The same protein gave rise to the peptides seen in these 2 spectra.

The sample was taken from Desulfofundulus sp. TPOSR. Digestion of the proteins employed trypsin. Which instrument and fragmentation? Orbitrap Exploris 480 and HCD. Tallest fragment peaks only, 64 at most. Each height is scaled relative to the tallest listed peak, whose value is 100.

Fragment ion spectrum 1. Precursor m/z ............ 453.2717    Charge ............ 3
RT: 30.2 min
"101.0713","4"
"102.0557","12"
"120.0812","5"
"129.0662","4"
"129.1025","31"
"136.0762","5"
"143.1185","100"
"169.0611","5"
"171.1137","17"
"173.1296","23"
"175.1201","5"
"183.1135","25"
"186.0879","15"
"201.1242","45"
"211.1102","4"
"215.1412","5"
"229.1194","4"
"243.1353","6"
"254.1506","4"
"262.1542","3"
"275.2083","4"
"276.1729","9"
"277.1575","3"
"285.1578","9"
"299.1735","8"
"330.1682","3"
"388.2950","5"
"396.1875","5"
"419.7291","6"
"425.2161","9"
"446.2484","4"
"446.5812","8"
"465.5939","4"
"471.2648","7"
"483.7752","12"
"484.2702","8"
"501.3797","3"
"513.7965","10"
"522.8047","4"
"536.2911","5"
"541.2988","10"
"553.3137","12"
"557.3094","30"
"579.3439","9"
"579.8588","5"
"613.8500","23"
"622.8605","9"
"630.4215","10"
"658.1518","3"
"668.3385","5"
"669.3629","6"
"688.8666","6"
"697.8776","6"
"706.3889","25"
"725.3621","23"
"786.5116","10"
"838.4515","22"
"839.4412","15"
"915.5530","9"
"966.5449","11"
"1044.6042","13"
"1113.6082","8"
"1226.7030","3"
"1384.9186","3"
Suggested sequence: LSLEEGVEILKK - 99%
Matched peaks: 275.2083 -> y2 +KK, 388.2950 -> y3 +L, 501.3797 -> y4 +I, 630.4215 -> y5 +E, 786.5116 -> y7 +GV, 915.5530 -> y8 +E, 1044.6042 -> y9 +E, 522.8047 -> y9²⁺, 579.3439 -> y10²⁺ +L, 622.8605 -> y11²⁺ +S, 201.1242 -> b2 +LS, 129.1025 -> y1-H2O, 513.7965 -> y9-H2O²⁺, 1226.7030 -> y11-H2O, 613.8500 -> y11-H2O²⁺, 183.1135 -> b2-H2O, 173.1296 -> a2, 330.1682 -> int(SLE), 102.0557 -> immonium E

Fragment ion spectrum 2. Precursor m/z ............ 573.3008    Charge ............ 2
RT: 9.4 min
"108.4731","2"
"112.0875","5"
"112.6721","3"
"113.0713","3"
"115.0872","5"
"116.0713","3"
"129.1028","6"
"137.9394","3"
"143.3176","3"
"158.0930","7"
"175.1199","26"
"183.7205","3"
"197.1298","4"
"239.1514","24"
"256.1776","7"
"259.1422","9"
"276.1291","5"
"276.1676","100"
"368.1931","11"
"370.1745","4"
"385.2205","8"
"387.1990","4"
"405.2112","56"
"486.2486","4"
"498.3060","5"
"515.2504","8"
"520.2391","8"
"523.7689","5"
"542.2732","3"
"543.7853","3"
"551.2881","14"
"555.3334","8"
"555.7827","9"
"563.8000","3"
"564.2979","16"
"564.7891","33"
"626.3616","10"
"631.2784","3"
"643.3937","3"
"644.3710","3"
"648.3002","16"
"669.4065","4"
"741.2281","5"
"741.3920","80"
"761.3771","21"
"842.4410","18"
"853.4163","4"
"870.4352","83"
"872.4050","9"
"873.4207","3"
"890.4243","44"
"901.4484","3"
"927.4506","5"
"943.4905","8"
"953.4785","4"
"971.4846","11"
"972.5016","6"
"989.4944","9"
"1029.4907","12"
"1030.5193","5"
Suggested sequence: VRELQDETR - 99%
Matched peaks: 175.1199 -> y1 +R, 276.1676 -> y2 +T, 405.2112 -> y3 +E, 520.2391 -> y4 +D, 648.3002 -> y5 +Q, 761.3771 -> y6 +L, 890.4243 -> y7 +E, 523.7689 -> y8²⁺ +R, 256.1776 -> b2 +VR, 385.2205 -> b3 +E, 498.3060 -> b4 +L, 626.3616 -> b5 +Q, 741.3920 -> b6 +D, 870.4352 -> b7 +E, 971.4846 -> b8 +T, 486.2486 -> b8²⁺, 158.0930 -> y1-NH3, 259.1422 -> y2-NH3, 387.1990 -> y3-H2O, 515.2504 -> y8-NH3²⁺, 239.1514 -> b2-NH3, 368.1931 -> b3-NH3, 853.4163 -> b7-NH3, 953.4785 -> b8-H2O, 842.4410 -> a7, 943.4905 -> a8, 564.2979 -> p-H2O²⁺, 564.7891 -> p-NH3²⁺, 112.0875 -> immonium R-NH3

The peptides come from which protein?
Cyclic dehypoxanthine futalosine synthase (mqnC, A0A1M6J5X2, Desulfofundulus thermosubterraneus).

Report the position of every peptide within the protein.
LSLEEGVEILKK (13-24), VRELQDETR (228-236).

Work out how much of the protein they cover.
Coverage 6% (21/351 residues).